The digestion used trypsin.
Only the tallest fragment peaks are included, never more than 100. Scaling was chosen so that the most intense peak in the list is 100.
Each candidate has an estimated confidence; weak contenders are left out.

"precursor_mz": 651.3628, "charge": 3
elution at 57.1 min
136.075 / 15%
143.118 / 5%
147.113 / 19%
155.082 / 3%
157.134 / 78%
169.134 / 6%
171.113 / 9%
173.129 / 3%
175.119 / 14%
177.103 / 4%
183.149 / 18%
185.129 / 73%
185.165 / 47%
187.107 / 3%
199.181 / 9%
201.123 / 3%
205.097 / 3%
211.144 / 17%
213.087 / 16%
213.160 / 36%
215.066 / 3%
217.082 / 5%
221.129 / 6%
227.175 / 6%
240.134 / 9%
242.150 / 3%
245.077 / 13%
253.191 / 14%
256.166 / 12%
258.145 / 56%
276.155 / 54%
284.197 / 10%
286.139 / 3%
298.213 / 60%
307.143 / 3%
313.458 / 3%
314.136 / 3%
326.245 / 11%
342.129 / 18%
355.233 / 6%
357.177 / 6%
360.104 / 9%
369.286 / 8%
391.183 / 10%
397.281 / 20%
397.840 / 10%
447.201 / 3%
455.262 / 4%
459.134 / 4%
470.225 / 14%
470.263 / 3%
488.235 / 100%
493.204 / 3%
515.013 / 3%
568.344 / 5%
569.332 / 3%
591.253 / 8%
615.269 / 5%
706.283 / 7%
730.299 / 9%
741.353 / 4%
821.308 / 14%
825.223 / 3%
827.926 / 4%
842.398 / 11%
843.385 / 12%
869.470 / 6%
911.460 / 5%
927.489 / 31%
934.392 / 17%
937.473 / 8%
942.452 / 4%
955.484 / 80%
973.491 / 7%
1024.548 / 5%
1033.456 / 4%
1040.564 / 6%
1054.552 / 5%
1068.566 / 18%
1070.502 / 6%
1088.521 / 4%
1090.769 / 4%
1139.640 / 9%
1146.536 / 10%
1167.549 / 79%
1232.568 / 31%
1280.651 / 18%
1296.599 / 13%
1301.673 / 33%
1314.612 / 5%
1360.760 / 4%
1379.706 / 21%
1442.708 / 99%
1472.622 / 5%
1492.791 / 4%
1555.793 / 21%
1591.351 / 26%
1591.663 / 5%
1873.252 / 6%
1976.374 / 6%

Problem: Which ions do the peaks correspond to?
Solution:
147.113 y1 +K
276.155 y2 +E
391.183 y3 +D
488.235 y4 +P
973.491 y8
1088.521 y9 +D
1232.568 y11 +SG
1442.708 y13 +PL
1555.793 y14 +L
185.129 b2 +AL
298.213 b3 +I
397.281 b4 +V
568.344 b11²⁺
258.145 y2-H2O
470.225 y4-H2O
955.484 y8-H2O
1070.502 y9-H2O
157.134 a2
369.286 a4
173.129 internal-LS-CO
183.149 internal-LP-CO
185.165 internal-IV-CO
199.181 internal-LI-CO
201.123 internal-LS
211.144 internal-LP
213.087 internal-PD
213.160 internal-IV
217.082 internal-DT
227.175 internal-LI
245.077 internal-DE
326.245 internal-LIV
342.129 internal-PDE

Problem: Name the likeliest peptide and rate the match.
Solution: ALIVLPLSGDRDTIPDEK 99%

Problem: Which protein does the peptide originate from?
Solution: Putative sfrs11 protein (G4V7Z2), residues 78 to 95.

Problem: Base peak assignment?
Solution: That peak, m/z 488.235, is y4: the last 4 residues (PDEK), charge 1+.